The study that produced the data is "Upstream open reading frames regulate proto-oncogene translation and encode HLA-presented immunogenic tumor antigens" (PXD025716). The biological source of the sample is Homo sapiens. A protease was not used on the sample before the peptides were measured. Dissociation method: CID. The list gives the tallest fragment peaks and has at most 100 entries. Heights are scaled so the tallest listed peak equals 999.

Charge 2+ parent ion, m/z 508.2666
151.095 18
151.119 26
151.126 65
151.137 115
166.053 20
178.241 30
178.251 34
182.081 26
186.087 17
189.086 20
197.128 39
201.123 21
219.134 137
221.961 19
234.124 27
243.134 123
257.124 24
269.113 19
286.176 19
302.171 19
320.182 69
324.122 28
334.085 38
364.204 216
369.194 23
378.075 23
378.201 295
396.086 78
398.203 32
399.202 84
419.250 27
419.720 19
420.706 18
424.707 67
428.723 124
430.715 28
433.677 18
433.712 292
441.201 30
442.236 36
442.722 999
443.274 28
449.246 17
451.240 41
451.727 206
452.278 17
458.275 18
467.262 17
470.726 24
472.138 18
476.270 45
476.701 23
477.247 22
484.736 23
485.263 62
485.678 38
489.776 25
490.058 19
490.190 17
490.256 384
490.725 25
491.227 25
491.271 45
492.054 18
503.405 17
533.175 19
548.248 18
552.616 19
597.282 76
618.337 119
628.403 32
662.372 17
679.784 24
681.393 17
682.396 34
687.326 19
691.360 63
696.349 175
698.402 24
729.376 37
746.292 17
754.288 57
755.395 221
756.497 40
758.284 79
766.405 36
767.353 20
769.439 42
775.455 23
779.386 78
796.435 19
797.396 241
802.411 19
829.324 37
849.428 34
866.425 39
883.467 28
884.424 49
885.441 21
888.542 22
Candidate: IHQAM[Oxidation]VTSL
Confidence: high
Modified residues: oxidation on M5; Mass error: +1.8 ppm; Share of listed intensity explained: 40%; Source protein: Kinesin-like protein KIF2A (KIF2A, O00139); Taxon: Homo sapiens; Observed mass: 1014.519 Da
Interpreted peaks:
* 442.722 = b8++
* 433.712 = b8-H2O++
* 797.396 = b7+
* 451.727 = y8++
* 696.349 = b6+
* 219.134 = y2+
* 399.202 = b7++
* 779.386 = b7-H2O+
* 597.282 = b5+
* 320.182 = y3+
* 884.424 = b8+
* 476.270 = precursor-CH4SO++
* 866.425 = b8-H2O+
* 419.250 = y4+
* 201.123 = y2-H2O+
* 302.171 = y3-H2O+